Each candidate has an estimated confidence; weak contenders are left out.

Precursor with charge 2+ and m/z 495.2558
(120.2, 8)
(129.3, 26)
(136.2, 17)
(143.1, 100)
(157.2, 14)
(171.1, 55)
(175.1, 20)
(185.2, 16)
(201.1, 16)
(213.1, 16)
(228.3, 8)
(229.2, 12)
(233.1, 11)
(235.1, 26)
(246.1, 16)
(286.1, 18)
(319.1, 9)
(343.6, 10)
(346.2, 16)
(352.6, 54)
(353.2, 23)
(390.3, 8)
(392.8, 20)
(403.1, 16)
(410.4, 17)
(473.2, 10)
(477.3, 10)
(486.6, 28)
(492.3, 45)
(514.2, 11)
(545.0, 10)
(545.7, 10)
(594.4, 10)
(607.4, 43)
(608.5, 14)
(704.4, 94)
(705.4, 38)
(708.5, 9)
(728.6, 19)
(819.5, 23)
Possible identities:
1. GLDPDFVAR	0.99
Modified residues: none
Molecular formula: C44H68N12O14
Matched intensity: 63%
Peaks accounted for: F immonium (120.2), a2+ (143.1), y1-H2O+ (157.2), b2+ (171.1), y1+ (175.1), y2-H2O+ (228.3), y2-NH3+ (229.2), y2+ (246.1), b3+ (286.1), y6++ (352.6), y7++ (410.4), y4+ (492.3), y5+ (607.4), y5+ isotope (608.5), y6+ (704.4), y6+ isotope (705.4), y7+ (819.5)

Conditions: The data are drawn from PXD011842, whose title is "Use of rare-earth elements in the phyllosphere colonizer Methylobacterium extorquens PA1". Material from Methylorubrum extorquens PA1 was analysed. Conditions of this sample: strain: PA1; material: bacterial cells; setting: in planta (Arabidopsis thaliana phyllosphere). Proteolysis was carried out with trypsin. Precursors were fragmented using HCD; instrument: Orbitrap Fusion. Low-resolution MS/MS; allow 0.5 m/z on fragment masses.